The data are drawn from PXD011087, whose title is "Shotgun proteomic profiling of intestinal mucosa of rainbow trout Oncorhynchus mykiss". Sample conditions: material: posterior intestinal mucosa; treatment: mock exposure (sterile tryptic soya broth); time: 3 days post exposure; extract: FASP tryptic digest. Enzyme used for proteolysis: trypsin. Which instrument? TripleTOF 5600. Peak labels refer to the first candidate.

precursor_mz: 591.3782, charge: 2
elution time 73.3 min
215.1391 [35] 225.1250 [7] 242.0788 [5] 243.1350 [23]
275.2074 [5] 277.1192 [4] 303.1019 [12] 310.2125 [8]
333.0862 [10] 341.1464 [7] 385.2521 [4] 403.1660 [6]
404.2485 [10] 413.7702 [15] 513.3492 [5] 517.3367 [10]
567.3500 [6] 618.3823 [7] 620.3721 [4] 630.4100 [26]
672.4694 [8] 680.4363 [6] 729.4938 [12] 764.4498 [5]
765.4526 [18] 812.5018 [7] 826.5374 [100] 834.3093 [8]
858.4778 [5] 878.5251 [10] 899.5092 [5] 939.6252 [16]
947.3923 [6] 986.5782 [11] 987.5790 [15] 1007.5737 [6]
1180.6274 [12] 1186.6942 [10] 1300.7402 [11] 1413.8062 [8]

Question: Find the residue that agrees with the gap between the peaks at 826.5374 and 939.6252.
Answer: The two peaks differ by 113.0878; this matches leucine or isoleucine (L/I), residue mass 113.0841.

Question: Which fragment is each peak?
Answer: 826.5374 -> y(8), 215.1391 -> a(2), 630.4100 -> y(6), 243.1350 -> b(2), 939.6252 -> y(9), 413.7702 -> y(8)++, 729.4938 -> y(7), 404.2485 -> y(4), 517.3367 -> y(5), 310.2125 -> int LPV, 225.1250 -> b(2)-H2O, 567.3500 -> int PVLISG

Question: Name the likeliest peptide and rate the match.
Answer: {"ELLPVLISGIK": "confident, 99%"}

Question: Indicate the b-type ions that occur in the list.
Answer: b2.